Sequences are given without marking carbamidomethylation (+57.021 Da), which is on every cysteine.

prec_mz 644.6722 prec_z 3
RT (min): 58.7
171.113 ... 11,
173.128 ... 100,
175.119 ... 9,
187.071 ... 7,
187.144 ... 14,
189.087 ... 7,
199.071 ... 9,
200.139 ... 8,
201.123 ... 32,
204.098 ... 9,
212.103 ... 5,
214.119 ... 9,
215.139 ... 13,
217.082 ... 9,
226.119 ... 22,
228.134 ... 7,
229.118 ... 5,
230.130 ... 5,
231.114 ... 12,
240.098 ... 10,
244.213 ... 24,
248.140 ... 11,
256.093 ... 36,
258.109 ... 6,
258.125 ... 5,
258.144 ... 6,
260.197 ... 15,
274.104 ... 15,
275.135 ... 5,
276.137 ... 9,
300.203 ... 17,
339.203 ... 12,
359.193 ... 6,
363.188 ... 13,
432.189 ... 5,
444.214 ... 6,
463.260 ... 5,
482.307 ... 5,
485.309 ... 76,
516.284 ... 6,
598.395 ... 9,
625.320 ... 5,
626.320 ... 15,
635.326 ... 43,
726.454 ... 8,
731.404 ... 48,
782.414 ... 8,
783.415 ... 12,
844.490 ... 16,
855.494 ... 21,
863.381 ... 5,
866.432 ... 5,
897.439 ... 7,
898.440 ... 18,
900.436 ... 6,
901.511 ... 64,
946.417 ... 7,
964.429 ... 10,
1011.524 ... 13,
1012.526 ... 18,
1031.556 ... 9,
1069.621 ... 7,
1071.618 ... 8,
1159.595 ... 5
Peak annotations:
mz,ion
260.197,y2 +LK
485.309,y4 +PQ
598.395,y5 +I
726.454,y6 +Q
855.494,y7 +E
1069.621,y9 +TI
201.123,b2 +SL
863.381,b7
964.429,b8 +T
900.436,b8-CH4SO
946.417,b8-H2O
173.128,a2
339.203,internal QIP
359.193,internal KET
Sequence: SLEEM(+15.99)KETIEQIPQLK - secure
Modifications: oxidation on M5
Formula: C83H142N20O30S
Calculated monoisotopic mass: 1930.9921 Da
Mass error: +1.4 ppm
Explained intensity: 33%
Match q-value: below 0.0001
Stretches of unproven order: S1-L2, E3-E7, P13-Q14, L15-K16

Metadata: The material is from Entamoeba histolytica HM-1:IMSS. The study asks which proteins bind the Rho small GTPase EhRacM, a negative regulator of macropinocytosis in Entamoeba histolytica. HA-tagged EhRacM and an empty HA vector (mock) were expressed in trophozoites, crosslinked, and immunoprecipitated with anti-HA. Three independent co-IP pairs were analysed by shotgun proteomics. Conditions of this sample: strain: HM-1:IMSS; material: trophozoites; genotype: HA-EhRacM overexpression; treatment: DSP crosslinking; medium: BIS medium; extract: anti-HA co-immunoprecipitation eluate. Cleavage enzyme: trypsin. Spectra from Orbitrap Fusion Lumos.